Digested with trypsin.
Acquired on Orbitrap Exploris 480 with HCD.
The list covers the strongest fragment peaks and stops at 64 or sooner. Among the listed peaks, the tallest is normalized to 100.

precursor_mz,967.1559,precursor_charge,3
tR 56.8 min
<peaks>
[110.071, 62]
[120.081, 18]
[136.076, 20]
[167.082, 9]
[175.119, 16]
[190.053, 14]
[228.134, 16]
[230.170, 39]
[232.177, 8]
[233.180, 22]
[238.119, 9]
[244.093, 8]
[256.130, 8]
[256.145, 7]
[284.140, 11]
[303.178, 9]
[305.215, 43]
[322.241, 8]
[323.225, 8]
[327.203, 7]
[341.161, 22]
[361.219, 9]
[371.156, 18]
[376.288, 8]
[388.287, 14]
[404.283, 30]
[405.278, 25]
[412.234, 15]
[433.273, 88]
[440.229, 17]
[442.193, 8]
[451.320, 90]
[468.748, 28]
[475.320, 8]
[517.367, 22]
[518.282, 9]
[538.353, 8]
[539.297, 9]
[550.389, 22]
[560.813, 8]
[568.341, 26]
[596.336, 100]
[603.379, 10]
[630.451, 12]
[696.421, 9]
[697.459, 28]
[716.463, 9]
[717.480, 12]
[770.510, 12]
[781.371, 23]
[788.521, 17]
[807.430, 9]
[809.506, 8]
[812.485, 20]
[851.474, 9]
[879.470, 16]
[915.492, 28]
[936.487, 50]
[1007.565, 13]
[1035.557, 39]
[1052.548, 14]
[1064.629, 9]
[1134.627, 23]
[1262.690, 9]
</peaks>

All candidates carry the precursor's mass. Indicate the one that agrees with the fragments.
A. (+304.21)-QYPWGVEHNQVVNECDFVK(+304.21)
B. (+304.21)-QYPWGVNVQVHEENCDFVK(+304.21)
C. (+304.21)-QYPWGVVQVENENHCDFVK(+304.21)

(+304.21)-QYPWGVVQVENENHCDFVK(+304.21), option C. Count the b and y ions that match: 10 for A, 10 for B and 13 for C.

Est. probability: 0.99
Peak assignments:
ion	m/z
y1	451.320
y2	550.389
y3	697.459
y4	812.485
y5	915.492
y6	1052.548
b1	433.273
b2	596.336
b4	879.470
b5	936.487
b6	1035.557
b7	1134.627
b8	1262.690
a1	405.278
a2	568.341
a4	851.474
a6	1007.565
VQ internal	228.134
EN internal	244.093
PW-CO internal	256.145
PW internal	284.140
VVQ internal	327.203
PWG internal	341.161
PWGV internal	440.229
PWGVV internal	539.297
imm. H	110.071
imm. F	120.081
imm. Y	136.076
tag ion	305.215